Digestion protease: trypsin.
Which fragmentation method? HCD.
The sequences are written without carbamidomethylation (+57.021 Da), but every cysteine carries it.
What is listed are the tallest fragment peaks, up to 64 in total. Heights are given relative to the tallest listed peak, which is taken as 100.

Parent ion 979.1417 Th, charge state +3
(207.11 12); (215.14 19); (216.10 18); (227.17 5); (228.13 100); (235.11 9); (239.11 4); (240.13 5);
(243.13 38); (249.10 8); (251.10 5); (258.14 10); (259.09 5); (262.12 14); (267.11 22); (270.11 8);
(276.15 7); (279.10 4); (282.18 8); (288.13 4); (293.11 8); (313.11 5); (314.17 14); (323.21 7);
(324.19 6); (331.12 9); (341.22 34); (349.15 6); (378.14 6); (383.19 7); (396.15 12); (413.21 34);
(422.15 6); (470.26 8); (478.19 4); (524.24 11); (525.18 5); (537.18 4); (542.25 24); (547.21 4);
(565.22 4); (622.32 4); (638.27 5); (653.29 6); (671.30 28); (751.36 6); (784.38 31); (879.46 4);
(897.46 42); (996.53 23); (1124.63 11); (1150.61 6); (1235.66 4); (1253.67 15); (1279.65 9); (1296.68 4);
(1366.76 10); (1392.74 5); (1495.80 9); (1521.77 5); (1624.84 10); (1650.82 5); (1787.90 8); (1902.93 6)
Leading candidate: unassigned
Observed mass: 2934.403 Da